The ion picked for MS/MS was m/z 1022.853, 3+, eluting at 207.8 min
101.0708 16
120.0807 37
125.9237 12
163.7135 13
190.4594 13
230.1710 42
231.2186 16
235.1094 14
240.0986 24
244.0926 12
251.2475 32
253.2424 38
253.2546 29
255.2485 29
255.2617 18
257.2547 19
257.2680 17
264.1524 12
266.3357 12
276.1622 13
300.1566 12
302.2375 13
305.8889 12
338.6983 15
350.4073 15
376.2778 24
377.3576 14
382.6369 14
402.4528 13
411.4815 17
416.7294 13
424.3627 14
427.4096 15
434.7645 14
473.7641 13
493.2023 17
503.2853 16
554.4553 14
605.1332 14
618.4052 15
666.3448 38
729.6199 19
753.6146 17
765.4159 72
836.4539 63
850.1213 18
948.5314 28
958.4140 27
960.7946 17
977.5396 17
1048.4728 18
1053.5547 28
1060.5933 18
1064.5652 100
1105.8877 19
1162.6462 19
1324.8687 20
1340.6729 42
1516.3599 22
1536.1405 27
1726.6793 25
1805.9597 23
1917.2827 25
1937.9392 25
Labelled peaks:
ion	m/z
imm Q	101.0708
imm F	120.0807
tag ion	230.1710
int. ALD	300.1566
y1	376.2778
b2	503.2853
y3	618.4052
b3	666.3448
b4	765.4159
b5	836.4539
y7-H2O	948.5314
y8	1053.5547
b7	1064.5652
b9	1340.6729
Possible identities:
- (tmt)-LC(cam)YVALDFEQEMLTASSSSSLEK(tmt): 90%
Modifications: a TMT 6/10/11-plex tag on the N-terminus, carbamidomethylation on C2 and a TMT 6/10/11-plex tag on K23
Chemical formula: C128[13C]8H218N28[15N]2O45S2
Theoretical neutral mass: 3065.5343 Da
Matched intensity: 37%
Residues the ladder does not order: L1-C2, L6-D7, F8-E9, Q10-A15, L21-E22

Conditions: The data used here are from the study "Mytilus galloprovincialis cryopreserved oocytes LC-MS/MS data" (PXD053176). This sample is of Mytilus galloprovincialis origin. Recorded for this sample: material: oocytes; multiplexed conditions: seawater control, DMSO 1.5 M, ethylene glycol 1.5 M, each cryoprotectant with flash freezing or monitored slow freezing; fraction: 5. Proteolysis was carried out with trypsin. These spectra were measured on LTQ Orbitrap Elite.